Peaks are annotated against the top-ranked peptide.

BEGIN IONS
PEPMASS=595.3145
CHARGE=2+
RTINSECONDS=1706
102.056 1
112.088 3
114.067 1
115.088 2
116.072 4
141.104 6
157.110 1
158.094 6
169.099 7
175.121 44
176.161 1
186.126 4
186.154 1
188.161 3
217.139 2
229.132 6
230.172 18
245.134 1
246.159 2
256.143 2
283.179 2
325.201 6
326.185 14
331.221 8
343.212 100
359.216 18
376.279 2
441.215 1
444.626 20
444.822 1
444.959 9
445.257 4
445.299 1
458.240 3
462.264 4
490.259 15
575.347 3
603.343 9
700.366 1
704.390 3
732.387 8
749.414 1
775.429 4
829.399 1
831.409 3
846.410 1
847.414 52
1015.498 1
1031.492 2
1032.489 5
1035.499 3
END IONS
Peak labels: y1 +R (175.121), y2 +A (246.159), y3 +P (343.212), y4 +D (458.240), y6 +LE (700.366), y7 +M (831.409), b1 +(+229.16)-E (359.216), b2 +M (490.259), b3 +L (603.343), b4 +E (732.387), b5 +D (847.414), b7 +PA (1015.498), y1-H2O (157.110), y1-NH3 (158.094), y2-NH3 (229.132), y3-H2O (325.201), y3-NH3 (326.185), y4-NH3 (441.215), b5-H2O (829.399), a1 (331.221), a2 (462.264), a3 (575.347), a4 (704.390), int PA-CO (141.104), int PA (169.099), int ML-CO (217.139), int ML (245.134), imm E (102.056), imm R-NH3 (112.088), intact tag (230.172)
Plausible peptides: {"(+229.16)-EMLEDPAR": 0.99}
Mods: a TMT 6/10/11-plex tag on the N-terminus
Theoretical neutral mass: 1188.6012 Da
Precursor error: +11.2 ppm
Backbone bonds with an ion: 7 of 7
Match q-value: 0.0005
Precursor neutral mass: 1188.614 Da
Order taken from the database: none

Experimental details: For digestion, trypsin was used. For these spectra the fragmentation method was HCD.